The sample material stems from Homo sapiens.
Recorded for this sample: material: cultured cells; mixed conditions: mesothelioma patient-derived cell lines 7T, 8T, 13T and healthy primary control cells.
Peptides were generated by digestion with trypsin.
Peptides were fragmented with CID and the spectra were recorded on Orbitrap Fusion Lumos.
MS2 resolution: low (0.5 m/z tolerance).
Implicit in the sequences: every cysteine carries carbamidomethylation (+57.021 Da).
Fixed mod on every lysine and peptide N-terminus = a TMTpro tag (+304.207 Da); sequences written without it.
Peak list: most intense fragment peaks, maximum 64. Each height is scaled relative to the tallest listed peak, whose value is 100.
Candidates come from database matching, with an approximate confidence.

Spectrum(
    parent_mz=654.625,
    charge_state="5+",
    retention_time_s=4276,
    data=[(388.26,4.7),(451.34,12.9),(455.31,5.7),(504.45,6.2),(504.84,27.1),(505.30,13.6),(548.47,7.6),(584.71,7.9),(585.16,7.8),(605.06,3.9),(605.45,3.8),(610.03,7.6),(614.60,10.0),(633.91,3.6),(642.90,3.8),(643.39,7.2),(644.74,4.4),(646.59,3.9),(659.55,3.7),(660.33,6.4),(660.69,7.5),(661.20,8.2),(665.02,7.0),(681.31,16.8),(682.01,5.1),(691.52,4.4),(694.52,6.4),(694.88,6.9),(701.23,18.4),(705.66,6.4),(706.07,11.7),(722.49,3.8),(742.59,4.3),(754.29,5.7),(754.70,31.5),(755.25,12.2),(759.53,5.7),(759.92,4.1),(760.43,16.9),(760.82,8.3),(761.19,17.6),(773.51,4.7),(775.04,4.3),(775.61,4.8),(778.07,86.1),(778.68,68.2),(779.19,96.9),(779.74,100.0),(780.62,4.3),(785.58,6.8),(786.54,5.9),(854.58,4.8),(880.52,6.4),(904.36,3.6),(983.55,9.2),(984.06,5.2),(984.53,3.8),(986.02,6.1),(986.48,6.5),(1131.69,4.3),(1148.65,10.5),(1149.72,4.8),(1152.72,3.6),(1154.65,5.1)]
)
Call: ATKVPLVAEKPLKEPK (prob. 0.90)
Modified residues: only the fixed ones | Share of listed intensity explained: 10% | Precursor neutral mass: 3268.089 Da
Fragment assignments:
* 451.34 = y1
* 504.84 = b4++
* 548.47 = y2
* 754.70 = y12+++
* 759.53 = b9++